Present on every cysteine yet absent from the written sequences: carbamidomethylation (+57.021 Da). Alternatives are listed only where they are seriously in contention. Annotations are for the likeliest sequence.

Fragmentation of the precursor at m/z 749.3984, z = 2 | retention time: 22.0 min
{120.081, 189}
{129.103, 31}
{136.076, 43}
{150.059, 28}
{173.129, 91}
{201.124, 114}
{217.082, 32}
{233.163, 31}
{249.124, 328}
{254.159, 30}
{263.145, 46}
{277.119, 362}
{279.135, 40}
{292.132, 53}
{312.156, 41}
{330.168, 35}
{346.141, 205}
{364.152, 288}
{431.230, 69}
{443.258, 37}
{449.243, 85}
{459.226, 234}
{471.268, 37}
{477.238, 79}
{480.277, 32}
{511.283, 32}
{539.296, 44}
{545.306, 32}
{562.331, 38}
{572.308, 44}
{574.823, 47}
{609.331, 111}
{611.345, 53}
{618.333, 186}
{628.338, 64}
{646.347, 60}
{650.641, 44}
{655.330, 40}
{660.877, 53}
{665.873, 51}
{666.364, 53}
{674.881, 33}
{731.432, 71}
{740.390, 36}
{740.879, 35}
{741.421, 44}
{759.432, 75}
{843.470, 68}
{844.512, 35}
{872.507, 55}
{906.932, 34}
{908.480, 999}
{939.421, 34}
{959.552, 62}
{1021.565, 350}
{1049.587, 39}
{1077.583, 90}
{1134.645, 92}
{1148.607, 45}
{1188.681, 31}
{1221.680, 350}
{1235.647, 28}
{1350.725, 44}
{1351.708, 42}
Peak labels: y1 = 150.06 | y2 = 263.15 | y6 = 655.33 | y8 = 908.48 | y9 = 1021.57 | y9++ = 511.28 | y10 = 1134.65 | y11 = 1221.68 | y11++ = 611.35 | y12 = 1350.73 | b2 = 277.12 | b3 = 364.15 | b4 = 477.24 | b7 = 843.47 | b9 = 1077.58 | b9++ = 539.30 | b10 = 1148.61 | b10++ = 574.82 | b11 = 1235.65 | b11++ = 618.33 | b12++ = 674.88 | b3-H2O = 346.14 | b4-H2O = 459.23 | b5-H2O = 572.31 | b11-H2O++ = 609.33 | b12-H2O++ = 665.87 | b12-NH3++ = 666.36 | a2 = 249.12 | a4 = 449.24 | a9 = 1049.59 | precursor-H2O++ = 740.39 | precursor-NH3++ = 740.88 | SI-CO internal = 173.13 | SI internal = 201.12 | ES internal = 217.08 | ESI-H2O internal = 312.16 | ESI internal = 330.17 | PRPHAS internal = 646.35 | Imm-F = 120.08
Putative peptide: FESILPRPHASIM
Confidence: very high, 99%
Mods: none
Elemental formula: C68H108N18O18S
Intensity explained: 82%
Cleavages seen: 10 of 12
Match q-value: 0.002
Protein match: ATP-dependent RNA helicase A (DHX9, Q08211)
Position in protein: 475-487
Precursor neutral mass: 1496.782 Da
Peptide ends: one end was not made by the enzyme
Order taken from the database: P6-R7, P8-H9

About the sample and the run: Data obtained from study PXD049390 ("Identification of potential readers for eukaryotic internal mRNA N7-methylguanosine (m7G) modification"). Taxonomy: Homo sapiens. Recorded for this sample: strain: HepG2; material: cell lysate; extract: biotinylated RNA probe streptavidin pull-down; fraction: gel band 02. Digest: trypsin. The instrument was Orbitrap Fusion Lumos.